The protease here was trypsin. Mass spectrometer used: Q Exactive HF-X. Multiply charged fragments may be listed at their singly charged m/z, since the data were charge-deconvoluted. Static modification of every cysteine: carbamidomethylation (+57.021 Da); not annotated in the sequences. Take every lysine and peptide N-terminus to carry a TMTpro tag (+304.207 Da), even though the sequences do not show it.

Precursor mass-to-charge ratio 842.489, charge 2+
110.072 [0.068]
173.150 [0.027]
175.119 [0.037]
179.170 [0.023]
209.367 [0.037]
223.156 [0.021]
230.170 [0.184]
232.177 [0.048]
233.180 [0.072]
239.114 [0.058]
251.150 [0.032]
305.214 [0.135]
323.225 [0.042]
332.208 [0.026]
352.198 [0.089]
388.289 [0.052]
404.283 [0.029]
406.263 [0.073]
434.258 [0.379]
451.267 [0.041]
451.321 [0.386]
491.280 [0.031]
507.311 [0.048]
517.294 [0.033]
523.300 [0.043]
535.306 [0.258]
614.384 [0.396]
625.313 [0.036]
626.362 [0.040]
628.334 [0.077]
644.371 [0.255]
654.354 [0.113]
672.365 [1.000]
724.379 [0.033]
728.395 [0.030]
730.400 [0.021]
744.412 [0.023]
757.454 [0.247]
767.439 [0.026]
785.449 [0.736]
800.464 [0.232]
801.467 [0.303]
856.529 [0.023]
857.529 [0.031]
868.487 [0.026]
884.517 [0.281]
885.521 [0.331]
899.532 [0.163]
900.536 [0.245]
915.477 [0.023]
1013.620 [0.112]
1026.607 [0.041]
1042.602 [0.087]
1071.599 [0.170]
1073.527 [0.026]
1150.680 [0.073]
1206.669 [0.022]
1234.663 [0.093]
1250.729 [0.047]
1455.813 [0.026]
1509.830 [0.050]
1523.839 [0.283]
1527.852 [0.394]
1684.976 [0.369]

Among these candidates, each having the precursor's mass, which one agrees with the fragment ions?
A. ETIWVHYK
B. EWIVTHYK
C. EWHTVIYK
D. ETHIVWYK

(D)
Ion types: b and y; matched: 5 for A, 4 for B, 4 for C and 10 for D.

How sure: almost certain
Assignments: 110.072 H immonium; 223.156 internal HI-CO; 239.114 internal TH; 251.150 internal HI; 305.214 intact tag; 352.198 internal THI; 406.263 a1; 434.258 b1; 451.267 internal THIV; 451.321 y1; 507.311 a2; 517.294 b2-H2O; 535.306 b2; 614.384 y2; 644.371 a3; 654.354 b3-H2O; 672.365 b3; 757.454 a4; 767.439 b4-H2O; 785.449 b4; 800.464 y3; 884.517 b5; 899.532 y4; 1250.729 y7